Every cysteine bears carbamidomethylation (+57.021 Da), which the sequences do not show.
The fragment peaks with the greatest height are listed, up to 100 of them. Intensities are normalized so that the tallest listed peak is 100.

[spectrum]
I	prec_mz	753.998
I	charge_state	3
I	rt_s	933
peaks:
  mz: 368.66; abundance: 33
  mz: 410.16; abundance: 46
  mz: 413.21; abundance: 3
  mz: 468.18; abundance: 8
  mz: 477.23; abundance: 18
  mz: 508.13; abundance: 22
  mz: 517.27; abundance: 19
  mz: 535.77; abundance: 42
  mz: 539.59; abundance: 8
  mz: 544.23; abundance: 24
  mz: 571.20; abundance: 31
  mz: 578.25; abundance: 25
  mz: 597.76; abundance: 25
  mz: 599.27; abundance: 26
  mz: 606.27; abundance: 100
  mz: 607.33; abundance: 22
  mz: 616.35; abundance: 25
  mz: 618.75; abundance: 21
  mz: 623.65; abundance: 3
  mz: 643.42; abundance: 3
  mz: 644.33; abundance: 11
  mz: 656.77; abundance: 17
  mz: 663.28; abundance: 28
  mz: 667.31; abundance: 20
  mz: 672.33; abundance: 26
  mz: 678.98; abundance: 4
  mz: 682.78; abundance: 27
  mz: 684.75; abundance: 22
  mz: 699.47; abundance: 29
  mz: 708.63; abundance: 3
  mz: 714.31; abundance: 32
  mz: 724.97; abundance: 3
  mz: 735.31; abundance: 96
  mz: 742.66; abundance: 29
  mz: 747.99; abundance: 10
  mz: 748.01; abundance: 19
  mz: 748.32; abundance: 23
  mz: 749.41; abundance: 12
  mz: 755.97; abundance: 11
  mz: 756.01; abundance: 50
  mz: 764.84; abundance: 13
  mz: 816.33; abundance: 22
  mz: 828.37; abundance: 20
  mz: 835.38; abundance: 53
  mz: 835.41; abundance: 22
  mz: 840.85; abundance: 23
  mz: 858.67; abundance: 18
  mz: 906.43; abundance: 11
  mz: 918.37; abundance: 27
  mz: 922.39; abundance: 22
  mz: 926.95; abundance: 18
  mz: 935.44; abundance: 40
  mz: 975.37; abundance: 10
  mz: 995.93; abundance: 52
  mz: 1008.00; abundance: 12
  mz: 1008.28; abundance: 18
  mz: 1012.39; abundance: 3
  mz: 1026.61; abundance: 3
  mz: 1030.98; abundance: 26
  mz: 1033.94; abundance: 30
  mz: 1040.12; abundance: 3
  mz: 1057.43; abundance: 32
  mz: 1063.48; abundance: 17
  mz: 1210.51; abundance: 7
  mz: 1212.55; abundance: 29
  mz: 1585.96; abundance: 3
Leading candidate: GNVGDTKDEFFDTVEESDQK
P(correct): 90%
Molecular formula: C95H142N24O40
Theoretical neutral mass: 2258.9815 Da
Matched intensity: 30%
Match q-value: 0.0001
From protein: Eisosome protein SEG1 (SEG1, Q04279)
Location: 497-516
Protein's organism: Saccharomyces cerevisiae
Neutral mass: 2258.972 Da
Order not shown by the fragments: G1-T6, D8-F10, T13-V14, S17-Q19
Peak identities: 477.23: y4, 544.23: b6, 599.27: y10^2, 606.27: y5, 663.28: b12^2, 672.33: b7, 735.31: y6, 748.01: precursor-H2O^3, 748.32: precursor-NH3^3, 935.44: y8, 1057.43: b19^2, 1063.48: b10, 1210.51: b11

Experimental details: The sample originates from Saccharomyces cerevisiae. Cleaved with trypsin. For these measurements the instrument was timsTOF Pro.